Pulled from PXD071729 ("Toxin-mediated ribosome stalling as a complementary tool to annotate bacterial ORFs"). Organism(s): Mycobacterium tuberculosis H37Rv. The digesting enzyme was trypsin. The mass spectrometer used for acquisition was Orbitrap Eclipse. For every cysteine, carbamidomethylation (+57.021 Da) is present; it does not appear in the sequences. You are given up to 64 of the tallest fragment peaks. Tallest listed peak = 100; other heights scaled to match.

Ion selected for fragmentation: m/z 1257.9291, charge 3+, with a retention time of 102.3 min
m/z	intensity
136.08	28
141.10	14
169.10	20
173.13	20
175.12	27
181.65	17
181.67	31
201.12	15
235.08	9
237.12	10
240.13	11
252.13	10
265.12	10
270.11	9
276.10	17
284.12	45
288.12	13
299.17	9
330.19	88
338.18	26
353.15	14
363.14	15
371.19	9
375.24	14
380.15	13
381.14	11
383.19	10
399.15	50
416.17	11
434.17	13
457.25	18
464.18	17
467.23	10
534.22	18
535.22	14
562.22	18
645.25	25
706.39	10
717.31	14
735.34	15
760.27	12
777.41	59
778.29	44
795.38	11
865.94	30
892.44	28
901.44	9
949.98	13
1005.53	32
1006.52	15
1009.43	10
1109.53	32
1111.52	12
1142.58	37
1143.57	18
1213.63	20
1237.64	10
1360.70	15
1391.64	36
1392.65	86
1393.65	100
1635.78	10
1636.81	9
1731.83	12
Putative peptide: SITSM(+15.99)QAVYVPADDYTDPAPATTFAHLDATTELSR [strong, 90%]
Modified residues: oxidation on M5
Chemical formula: C164H251N41O59S
Calculated mass: 3770.7622 Da
Share of listed intensity explained: 44%
Bond coverage: 14 of 34
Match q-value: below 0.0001
Source protein: ATP synthase subunit beta (atpD, P9WPU5)
Protein positions: 312-346
Order taken from the database: S1-I2, T3-A7, V8-D17, P20-T23, T30-E32, L33-S34
Peaks accounted for: 136.08 imm Y; 173.13 a2; 175.12 y1; 201.12 b2; 240.13 internal APA; 270.11 internal DAT-H2O; 284.12 internal PAD; 288.12 internal DAT; 299.17 internal QAV; 363.14 internal SM(+15.99)Q; 371.19 b4-H2O; 375.24 y3; 380.15 internal DYT; 383.19 internal VPAD; 399.15 internal PADD; 434.17 internal SM(+15.99)QA; 464.18 internal TSM(+15.99)Q; 562.22 internal PADDY; 706.39 y6; 717.31 b7-H2O; 735.34 b7; 777.41 y7; 865.94 y16^2+; 892.44 y8; 901.44 y17^2+; 949.98 y18^2+; 1005.53 y9; 1142.58 y10; 1213.63 y11; 1360.70 y12